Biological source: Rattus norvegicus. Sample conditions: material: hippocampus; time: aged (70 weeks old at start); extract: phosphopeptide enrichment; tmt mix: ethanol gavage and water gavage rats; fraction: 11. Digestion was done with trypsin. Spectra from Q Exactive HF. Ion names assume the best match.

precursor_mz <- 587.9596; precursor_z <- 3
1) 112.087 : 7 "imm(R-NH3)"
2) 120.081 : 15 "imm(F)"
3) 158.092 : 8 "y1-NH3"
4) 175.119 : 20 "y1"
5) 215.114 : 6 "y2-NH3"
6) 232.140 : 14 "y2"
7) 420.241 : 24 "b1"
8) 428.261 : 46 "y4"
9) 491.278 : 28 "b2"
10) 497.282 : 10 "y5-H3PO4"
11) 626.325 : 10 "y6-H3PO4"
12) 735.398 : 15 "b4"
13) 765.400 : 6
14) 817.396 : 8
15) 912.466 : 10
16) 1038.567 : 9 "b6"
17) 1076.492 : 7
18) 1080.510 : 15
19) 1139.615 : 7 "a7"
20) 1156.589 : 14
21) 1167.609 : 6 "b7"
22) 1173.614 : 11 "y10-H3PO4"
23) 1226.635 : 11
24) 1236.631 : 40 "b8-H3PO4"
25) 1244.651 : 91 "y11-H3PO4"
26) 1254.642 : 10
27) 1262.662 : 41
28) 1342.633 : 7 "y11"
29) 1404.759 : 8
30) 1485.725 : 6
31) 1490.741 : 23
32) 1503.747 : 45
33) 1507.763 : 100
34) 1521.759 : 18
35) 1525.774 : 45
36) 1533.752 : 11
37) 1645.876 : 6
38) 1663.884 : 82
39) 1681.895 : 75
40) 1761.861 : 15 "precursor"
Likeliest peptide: (+304.21)-DAPFFRES(+79.97)PVGR
Probability correct: 0.99
Alternatives: n/a
PTMs: a TMTpro tag on the N-terminus and phosphorylation on S8 | Mass error: -0.1 ppm | Matched intensity: 42% | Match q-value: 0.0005 | Measured neutral mass: 1760.857 Da